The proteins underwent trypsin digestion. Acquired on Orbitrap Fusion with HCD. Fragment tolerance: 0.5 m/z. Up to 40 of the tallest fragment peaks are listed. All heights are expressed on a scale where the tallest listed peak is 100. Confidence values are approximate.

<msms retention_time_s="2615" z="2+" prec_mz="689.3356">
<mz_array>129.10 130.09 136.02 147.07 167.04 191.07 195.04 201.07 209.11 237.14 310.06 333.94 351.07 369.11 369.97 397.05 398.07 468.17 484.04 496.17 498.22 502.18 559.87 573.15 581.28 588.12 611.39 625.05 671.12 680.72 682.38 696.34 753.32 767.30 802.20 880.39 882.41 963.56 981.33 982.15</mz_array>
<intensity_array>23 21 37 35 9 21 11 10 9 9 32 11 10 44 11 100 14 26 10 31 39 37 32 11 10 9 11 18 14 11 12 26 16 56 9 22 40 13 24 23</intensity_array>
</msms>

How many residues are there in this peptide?
It has 13 residues.

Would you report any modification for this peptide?
No, there is none to report.

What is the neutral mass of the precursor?
Computed: 1376.657 Da. Method: (m/z − 1.00728) × 2.

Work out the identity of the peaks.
[(147.07, "y1"), (310.06, "y2"), (498.22, "y4"), (611.39, "y5"), (682.38, "y6"), (753.32, "y7"), (882.41, "y8"), (559.87, "y10++"), (397.05, "b4"), (496.17, "b5"), (696.34, "b7"), (767.30, "b8"), (880.39, "b9"), (129.10, "y1-H2O"), (369.11, "a4"), (468.17, "a5"), (981.33, "b10 or y9"), (136.02, "imm. Y"), (398.07, "b4 M+1")]

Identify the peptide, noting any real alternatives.
1. DSGHVEAAITSYK | 0.99

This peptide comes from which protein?
Probable UDP-N-acetylglucosamine--peptide N-acetylglucosaminyltransferase SEC (SEC, Q9M8Y0), residues 473 to 485 (not unique: other genes encoding it, 3).

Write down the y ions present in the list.
y1, y2, y4, y5, y6, y7, y8 and y10.

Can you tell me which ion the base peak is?
m/z 397.05 is b4: the first 4 residues (DSGH), charge 1+.